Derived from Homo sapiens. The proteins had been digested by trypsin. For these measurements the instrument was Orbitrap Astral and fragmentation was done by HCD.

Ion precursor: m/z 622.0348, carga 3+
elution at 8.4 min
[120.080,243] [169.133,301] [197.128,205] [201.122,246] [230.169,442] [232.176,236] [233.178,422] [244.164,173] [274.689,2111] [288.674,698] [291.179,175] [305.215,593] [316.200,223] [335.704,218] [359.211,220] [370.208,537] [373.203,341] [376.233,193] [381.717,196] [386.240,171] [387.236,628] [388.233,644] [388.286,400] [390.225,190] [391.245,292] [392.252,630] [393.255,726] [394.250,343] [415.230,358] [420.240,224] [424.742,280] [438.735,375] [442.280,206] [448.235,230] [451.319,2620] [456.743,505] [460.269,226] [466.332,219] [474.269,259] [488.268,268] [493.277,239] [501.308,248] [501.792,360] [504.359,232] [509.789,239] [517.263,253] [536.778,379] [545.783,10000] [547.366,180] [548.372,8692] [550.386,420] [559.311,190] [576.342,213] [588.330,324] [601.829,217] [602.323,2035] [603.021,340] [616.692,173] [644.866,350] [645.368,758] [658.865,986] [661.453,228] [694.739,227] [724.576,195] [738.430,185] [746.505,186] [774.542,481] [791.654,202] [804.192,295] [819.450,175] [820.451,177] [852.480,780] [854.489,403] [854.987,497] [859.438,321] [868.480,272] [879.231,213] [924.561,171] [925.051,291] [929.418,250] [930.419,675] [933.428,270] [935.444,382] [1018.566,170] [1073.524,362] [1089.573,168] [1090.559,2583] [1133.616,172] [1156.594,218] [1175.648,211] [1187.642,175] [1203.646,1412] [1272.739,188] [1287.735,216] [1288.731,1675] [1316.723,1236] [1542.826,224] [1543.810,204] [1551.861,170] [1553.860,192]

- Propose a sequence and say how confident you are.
  [TMTpro]-RDWNVDLIPK[TMTpro]
Posterior probability: 0.99

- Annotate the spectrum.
  * 274.689 = y(2) 2+
* 288.674 = b(2) 2+
* 305.215 = cleaved tag
* 373.203 = b(3)-NH3 2+
* 381.717 = b(3) 2+
* 438.735 = b(4) 2+
* 451.319 = y(1)
* 488.268 = b(5) 2+
* 536.778 = b(6)-H2O 2+
* 545.783 = b(6) 2+
* 548.372 = y(2)
* 559.311 = b(2)-NH3
* 576.342 = b(2)
* 602.323 = b(7) 2+
* 658.865 = b(8) 2+
* 661.453 = y(3)
* 774.542 = y(4)
* 859.438 = b(4)-NH3
* 1073.524 = b(6)-NH3
* 1090.559 = b(6)
* 1175.648 = a(7)
* 1203.646 = b(7)
* 1288.731 = a(8)
* 1316.723 = b(8)

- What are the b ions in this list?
  b2, b3, b4, b5, b6, b7 and b8.

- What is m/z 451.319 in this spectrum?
  The signal at m/z 451.319 is annotated y(1): the last residue (K), charge 1+.

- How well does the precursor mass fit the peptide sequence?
  Error -2.0 ppm vs. calculated m/z 622.0361.